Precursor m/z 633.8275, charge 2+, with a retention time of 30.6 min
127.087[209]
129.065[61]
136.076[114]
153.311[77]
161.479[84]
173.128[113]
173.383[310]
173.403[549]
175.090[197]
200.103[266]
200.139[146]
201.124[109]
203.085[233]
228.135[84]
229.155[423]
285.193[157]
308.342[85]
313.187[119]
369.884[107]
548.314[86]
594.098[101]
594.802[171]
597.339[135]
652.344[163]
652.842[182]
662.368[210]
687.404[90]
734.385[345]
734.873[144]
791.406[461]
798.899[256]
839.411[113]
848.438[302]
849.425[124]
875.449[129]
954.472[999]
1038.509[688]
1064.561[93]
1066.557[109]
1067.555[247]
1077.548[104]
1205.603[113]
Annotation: 229.155 [y2 +PL] | 548.314 [y4 +RY] | 662.368 [y5 +N] | 791.406 [y6 +E] | 954.472 [y7 +Y] | 1067.555 [y8 +L] | 129.065 [b2 +AG] | 200.103 [b3 +A] | 313.187 [b4 +L] | 875.449 [b8] | 1038.509 [b9 +Y] | 285.193 [a4] | 136.076 [imm(Y)]
Hits:
* AGALYENRYPL [firm, 99%]
Calculated monoisotopic mass: 1265.6404 Da
Bonds covered: 8 of 10
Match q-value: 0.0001
From protein: Argininosuccinate synthase (argG, A0A0D8FSV4)
Position in protein: 78-88

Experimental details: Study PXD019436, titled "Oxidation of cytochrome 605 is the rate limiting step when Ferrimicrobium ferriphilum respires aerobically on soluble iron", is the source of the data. Sample organism: Ferrimicrobium acidiphilum DSM 19497. The digest was prepared with trypsin. Spectra were recorded on Orbitrap Fusion using HCD fragmentation.